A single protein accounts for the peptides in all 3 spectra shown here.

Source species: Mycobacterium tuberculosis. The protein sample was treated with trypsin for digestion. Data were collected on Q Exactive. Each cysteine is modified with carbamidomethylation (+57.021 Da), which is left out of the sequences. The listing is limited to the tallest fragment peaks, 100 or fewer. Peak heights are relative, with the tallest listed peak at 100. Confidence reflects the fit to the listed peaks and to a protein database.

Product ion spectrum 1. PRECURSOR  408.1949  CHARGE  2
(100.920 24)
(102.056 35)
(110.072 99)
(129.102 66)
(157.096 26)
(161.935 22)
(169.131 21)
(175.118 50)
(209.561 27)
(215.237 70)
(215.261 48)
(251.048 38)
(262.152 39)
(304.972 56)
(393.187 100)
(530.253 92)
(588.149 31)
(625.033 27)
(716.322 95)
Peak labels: 175.12 = y1 | 262.15 = y2 | 393.19 = y3 | 530.25 = y4 | 716.32 = y6 | 157.10 = b2 | 129.10 = a2 | 102.06 = Imm-E | 110.07 = Imm-H
Peptide: VGEHMSR
Confidence: almost certain
Other possibilities: none

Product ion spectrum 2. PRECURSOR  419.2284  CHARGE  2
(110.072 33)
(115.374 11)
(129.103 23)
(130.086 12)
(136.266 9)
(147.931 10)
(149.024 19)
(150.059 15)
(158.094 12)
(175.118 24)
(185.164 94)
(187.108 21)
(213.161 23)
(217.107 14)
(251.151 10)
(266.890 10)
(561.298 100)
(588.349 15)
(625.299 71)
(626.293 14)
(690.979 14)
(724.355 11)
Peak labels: 175.12 = y1 | 625.30 = y5 | 724.36 = y6 | 213.16 = b2 | 158.09 = y1-NH3 | 561.30 = y5-CH4SO | 185.16 = a2
Peptide: LVTTM[Oxidation]TR
Confidence: highly likely
Other possibilities: none

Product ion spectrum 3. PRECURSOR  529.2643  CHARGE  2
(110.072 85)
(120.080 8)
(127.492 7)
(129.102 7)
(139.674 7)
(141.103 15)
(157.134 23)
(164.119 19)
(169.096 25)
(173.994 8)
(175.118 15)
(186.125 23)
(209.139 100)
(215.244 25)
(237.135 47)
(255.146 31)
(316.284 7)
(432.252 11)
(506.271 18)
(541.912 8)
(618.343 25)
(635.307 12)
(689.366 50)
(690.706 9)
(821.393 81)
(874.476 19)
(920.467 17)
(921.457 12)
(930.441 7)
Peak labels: 175.12 = y1 | 506.27 = y4 | 635.31 = y5 | 821.39 = y6 | 920.47 = y7 | 237.14 = b2 | 255.15 = y2-NH3 | 209.14 = a2 | 141.10 = AP-CO internal | 169.10 = AP internal | 110.07 = Imm-H
Peptide: HVWEYAPR
Confidence: almost certain
Other possibilities: none

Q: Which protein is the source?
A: Polyketide synthase Pks13 (pks13, I6X8D2).